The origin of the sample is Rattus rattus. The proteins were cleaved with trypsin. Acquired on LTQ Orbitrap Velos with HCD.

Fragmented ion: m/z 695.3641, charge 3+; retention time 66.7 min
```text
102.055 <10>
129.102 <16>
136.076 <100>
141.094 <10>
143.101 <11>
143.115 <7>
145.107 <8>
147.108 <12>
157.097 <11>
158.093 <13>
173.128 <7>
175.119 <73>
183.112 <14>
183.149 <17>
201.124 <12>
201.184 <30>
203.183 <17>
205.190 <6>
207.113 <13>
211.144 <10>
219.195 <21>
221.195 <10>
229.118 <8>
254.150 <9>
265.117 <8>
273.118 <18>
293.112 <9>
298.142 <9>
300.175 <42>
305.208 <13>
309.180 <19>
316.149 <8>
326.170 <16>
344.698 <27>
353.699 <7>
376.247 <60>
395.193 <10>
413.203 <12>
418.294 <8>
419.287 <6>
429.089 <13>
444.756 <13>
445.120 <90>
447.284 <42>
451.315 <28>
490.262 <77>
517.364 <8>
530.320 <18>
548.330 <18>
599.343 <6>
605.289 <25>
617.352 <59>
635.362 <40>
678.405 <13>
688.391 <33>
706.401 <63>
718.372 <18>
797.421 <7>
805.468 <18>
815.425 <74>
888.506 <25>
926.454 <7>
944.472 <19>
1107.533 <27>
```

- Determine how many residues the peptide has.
  It contains 17 residues.

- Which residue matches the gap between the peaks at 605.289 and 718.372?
  Spacing 113.083 -> leucine or isoleucine (L/I), residue mass 113.084.

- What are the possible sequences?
  [iTRAQ8plex]-AATSAVTAYEPLDSLDR
Chance of being right: 99%

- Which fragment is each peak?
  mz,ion
136.08,Imm-Y
490.26,y4
815.43,y7
175.12,y1
706.40,b5
376.25,b1
617.35,b4-H2O
447.28,b2
635.36,b4
688.39,b5-H2O
1107.53,y9
605.29,y5
888.51,b7-H2O
944.47,y8
805.47,b6
718.37,y6
548.33,b3
273.12,y2-NH3
530.32,b3-H2O
183.15,int PL-CO
326.17,int PLD
183.11,int VT-H2O
305.21,whole tag
678.41,a5
158.09,y1-NH3
201.12,int VT
413.20,int PLDS
102.06,Imm-E
211.14,int PL
293.11,int YE
298.14,int LDS-H2O
316.15,int LDS
229.12,int LD
265.12,int YE-CO
173.13,int VT-CO
926.45,y8-H2O
797.42,y7-H2O
419.29,a2